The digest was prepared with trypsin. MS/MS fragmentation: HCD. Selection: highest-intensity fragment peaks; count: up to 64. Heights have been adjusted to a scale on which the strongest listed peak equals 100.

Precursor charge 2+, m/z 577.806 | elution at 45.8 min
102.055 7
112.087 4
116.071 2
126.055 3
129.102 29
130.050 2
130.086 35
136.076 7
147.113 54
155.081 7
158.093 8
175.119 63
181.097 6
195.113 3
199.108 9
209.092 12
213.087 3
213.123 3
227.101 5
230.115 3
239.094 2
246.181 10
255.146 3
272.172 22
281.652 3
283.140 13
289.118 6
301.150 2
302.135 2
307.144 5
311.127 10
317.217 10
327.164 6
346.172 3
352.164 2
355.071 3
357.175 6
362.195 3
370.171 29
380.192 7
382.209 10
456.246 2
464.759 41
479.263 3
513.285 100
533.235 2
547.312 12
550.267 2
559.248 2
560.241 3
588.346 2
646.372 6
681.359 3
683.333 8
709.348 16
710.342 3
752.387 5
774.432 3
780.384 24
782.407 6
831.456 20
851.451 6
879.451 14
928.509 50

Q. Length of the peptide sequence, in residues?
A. Residues: 11.

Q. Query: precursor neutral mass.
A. Applying (m/z − 1.00728) × 2 yields 1153.597 Da.

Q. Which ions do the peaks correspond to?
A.
y1 +K: 147.113
y2 +V: 246.181
y3 +A: 317.217
y5 +TE: 547.312
y6 +V: 646.372
y7 +Q: 774.432
y8 +G: 831.456
y9 +P: 928.509
y9++: 464.759
y10++ +P: 513.285
b1 +[Acetyl]-S: 130.050
b2 +P: 227.101
b7: 709.348
y1-H2O: 129.102
y1-NH3: 130.086
y9-NH3++: 456.246
b2-H2O: 209.092
a1: 102.055
a2: 199.108
a7: 681.359
PG internal: 155.081
PP internal: 195.113
PGQ internal: 283.140
TEA internal: 302.135
PPGQ internal: 380.192
PGQV internal: 382.209
PPGQV internal: 479.263

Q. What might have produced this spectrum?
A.
1) [Acetyl]-SPPGQVTEAVK (99%)

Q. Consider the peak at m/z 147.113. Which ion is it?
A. The ion y1 accounts for m/z 147.113: the last residue (K), charge 1+.

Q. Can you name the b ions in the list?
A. b1, b2 and b7.

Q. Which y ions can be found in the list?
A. y1, y2, y3, y5, y6, y7, y8, y9 and y10.